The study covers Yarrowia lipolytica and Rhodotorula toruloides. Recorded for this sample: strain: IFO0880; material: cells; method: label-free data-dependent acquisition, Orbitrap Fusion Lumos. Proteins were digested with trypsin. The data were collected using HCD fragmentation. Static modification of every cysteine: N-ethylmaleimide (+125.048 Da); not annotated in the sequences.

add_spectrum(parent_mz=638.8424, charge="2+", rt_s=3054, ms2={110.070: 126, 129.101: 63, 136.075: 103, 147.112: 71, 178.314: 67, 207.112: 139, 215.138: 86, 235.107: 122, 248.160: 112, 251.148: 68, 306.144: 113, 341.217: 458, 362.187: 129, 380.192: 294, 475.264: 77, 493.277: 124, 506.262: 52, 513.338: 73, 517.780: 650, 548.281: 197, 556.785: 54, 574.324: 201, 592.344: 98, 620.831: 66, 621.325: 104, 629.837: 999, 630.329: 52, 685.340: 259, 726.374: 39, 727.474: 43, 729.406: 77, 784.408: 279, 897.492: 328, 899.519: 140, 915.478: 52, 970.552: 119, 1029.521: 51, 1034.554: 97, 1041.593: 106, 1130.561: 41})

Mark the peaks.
{"y1": 147.112, "y2": 248.160, "y4": 548.281, "y5": 685.340, "y6": 784.408, "y7": 897.492, "y8": 1034.554, "y8++": 517.780, "y9++": 574.324, "b3": 380.192, "b4": 493.277, "b5": 592.344, "b6": 729.406, "b7": 915.478, "b8": 1029.521, "b9": 1130.561, "y1-H2O": 129.101, "b4-H2O": 475.264, "b8-H2O++": 506.262, "b9-H2O++": 556.785, "a2": 215.138, "parent-H2O++": 629.837, "parent-NH3++": 630.329, "internal-LH": 251.148, "imm H": 110.070}

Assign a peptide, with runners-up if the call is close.
#1 ELHLVHWNTK (99%)

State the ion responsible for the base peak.
m/z 629.837 is parent-H2O++: the whole peptide after loss of water.